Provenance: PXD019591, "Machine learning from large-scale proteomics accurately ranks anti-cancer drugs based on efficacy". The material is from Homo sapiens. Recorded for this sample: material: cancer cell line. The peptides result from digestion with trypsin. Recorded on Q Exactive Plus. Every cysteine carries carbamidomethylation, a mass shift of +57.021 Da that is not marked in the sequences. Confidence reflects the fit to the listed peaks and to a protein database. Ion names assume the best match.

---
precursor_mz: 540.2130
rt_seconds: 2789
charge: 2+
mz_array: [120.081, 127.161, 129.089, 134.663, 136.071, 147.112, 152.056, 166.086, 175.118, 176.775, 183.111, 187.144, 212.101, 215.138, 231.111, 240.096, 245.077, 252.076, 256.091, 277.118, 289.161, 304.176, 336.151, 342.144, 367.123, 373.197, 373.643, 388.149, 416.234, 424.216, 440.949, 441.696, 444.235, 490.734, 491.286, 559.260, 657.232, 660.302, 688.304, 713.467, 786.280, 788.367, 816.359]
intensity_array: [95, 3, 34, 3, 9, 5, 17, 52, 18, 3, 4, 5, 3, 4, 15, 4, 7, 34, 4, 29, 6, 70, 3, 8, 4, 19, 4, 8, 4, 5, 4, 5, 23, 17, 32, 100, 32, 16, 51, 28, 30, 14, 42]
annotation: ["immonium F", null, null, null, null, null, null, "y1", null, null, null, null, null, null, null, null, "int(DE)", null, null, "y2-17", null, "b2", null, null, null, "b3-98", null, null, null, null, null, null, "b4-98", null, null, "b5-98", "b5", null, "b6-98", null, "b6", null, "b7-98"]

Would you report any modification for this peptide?
Yes, namely phosphorylation on S3.

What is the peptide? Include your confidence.
1) RFS[Phospho]ADEQF | 0.99

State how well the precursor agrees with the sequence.
Error in ppm: -0.6 (calculated m/z 540.2133).

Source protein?
Phosphorylase b kinase regulatory subunit alpha, liver isoform (PHKA2, P46019), residues 1013 to 1020.

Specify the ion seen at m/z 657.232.
The ion b5 accounts for m/z 657.232: the first 5 residues (RFSAD), charge 1+.

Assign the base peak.
The ion observed at m/z 559.260 is b5-98. It represents the first 5 residues (RFSAD), charge 1+ after loss of phosphoric acid.